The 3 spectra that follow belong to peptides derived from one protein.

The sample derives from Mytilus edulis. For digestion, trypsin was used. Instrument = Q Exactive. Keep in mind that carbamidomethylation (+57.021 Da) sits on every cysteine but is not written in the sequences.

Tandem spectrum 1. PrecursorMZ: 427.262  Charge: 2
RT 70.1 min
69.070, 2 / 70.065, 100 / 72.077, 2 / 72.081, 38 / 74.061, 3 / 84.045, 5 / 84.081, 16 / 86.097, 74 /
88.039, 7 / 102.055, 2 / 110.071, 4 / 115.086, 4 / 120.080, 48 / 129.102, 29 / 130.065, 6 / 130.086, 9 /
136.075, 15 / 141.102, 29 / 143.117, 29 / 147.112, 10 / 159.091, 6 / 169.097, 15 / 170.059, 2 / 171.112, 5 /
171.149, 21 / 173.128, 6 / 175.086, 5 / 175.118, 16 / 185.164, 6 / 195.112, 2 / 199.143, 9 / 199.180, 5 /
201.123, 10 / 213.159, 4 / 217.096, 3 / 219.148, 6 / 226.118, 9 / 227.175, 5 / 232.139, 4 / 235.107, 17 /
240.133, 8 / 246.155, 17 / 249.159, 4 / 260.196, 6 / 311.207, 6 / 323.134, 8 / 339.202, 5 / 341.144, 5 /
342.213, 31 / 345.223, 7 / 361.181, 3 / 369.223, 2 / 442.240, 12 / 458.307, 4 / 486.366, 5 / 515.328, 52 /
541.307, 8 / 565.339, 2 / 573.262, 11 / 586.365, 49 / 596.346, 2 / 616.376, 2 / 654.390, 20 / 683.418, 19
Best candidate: GLPAGLIGR
Match confidence: fairly confident
Fragment ions:
| m/z | ion |
|---|---|
| 175.118 | y(1) |
| 232.139 | y(2) |
| 345.223 | y(3) |
| 458.307 | y(4) |
| 515.328 | y(5) |
| 586.365 | y(6) |
| 683.418 | y(7) |
| 342.213 | y(7)++ |
| 171.112 | b(2) |
| 339.202 | b(4) |
| 143.117 | a(2) |
| 311.207 | a(4) |
| 141.102 | int. PA-CO |
| 169.097 | int. PA |
| 199.180 | int. LI-CO |
| 226.118 | int. PAG |
| 227.175 | int. LI |
| 70.065 | immonium P |
| 86.097 | immonium L/I |

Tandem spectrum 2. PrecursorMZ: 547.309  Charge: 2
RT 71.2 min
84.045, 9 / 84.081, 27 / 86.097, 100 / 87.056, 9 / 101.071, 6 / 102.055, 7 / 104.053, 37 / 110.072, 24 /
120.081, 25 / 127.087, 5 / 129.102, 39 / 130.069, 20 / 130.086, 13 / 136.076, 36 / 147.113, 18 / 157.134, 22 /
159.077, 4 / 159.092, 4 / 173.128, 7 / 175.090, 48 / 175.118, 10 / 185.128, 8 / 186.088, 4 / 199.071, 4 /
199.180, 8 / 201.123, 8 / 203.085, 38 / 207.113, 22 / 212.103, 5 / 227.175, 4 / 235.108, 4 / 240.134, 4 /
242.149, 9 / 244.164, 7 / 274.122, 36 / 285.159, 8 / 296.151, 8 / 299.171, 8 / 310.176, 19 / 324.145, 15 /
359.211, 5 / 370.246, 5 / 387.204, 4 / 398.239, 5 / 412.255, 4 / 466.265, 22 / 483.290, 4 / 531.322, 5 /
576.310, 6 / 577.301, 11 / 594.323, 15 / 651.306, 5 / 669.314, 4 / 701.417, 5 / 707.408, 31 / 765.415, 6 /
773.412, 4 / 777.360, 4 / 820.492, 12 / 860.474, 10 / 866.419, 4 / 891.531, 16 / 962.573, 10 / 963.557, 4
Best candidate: MAAIIQGVYK
Match confidence: confident
Fragment ions:
| m/z | ion |
|---|---|
| 147.113 | y(1) |
| 310.176 | y(2) |
| 466.265 | y(4) |
| 594.323 | y(5) |
| 707.408 | y(6) |
| 820.492 | y(7) |
| 891.531 | y(8) |
| 962.573 | y(9) |
| 203.085 | b(2) |
| 274.122 | b(3) |
| 387.204 | b(4) |
| 129.102 | y(1)-H2O |
| 130.086 | y(1)-NH3 |
| 577.301 | y(5)-NH3 |
| 175.090 | a(2) |
| 359.211 | a(4) |
| 157.134 | int. AI-CO |
| 185.128 | int. AI |
| 186.088 | int. QG |
| 199.180 | int. II-CO |
| 227.175 | int. II |
| 242.149 | int. IQ |
| 299.171 | int. IQG |
| 398.239 | int. IQGV |
| 412.255 | int. IIQG |
| 84.045 | immonium Q-NH3 |
| 84.081 | immonium K-NH3 |
| 86.097 | immonium L/I |
| 101.071 | immonium Q |
| 104.053 | immonium M |
| 136.076 | immonium Y |

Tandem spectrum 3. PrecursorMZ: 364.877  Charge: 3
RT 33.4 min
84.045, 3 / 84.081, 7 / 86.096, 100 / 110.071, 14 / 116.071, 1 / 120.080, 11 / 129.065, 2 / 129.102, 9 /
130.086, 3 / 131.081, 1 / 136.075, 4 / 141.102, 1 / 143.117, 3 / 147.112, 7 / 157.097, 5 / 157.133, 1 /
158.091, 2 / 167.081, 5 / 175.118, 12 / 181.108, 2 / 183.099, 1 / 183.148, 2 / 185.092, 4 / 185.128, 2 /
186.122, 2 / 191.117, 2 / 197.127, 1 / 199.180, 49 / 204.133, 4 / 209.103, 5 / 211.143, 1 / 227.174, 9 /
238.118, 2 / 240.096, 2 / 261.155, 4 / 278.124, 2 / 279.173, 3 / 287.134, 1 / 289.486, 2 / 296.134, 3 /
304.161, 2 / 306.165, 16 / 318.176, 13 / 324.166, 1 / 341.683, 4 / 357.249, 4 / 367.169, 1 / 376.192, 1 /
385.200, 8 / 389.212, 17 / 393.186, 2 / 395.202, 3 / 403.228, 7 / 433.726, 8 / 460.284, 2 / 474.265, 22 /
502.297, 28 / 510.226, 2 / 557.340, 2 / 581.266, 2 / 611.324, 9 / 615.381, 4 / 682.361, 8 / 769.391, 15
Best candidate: LLPSAHAVER
Match confidence: confident
Fragment ions:
| m/z | ion |
|---|---|
| 175.118 | y(1) |
| 304.161 | y(2) |
| 403.228 | y(3) |
| 474.265 | y(4) |
| 611.324 | y(5) |
| 306.165 | y(5)++ |
| 682.361 | y(6) |
| 341.683 | y(6)++ |
| 769.391 | y(7) |
| 385.200 | y(7)++ |
| 433.726 | y(8)++ |
| 289.486 | y(8)+++ |
| 227.174 | b(2) |
| 158.091 | y(1)-NH3 |
| 287.134 | y(2)-NH3 |
| 376.192 | y(7)-H2O++ |
| 199.180 | a(2) |
| 157.097 | int. PS-CO |
| 167.081 | int. PS-H2O |
| 181.108 | int. AH-CO |
| 183.148 | int. LP-CO |
| 185.092 | int. PS |
| 209.103 | int. AH |
| 211.143 | int. LP |
| 278.124 | int. SAH-H2O |
| 296.134 | int. SAH |
| 367.169 | int. SAHA |
| 393.186 | int. PSAH |
| 84.045 | immonium E-H2O |
| 86.096 | immonium L/I |
| 110.071 | immonium H |

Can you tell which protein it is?
ACAD10 (MEDL_20494, A0A8S3RDD0).

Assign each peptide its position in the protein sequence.
GLPAGLIGR (65-73), LLPSAHAVER (251-260), MAAIIQGVYK (490-499).

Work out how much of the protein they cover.
A total of 29 of 555 residues (5%).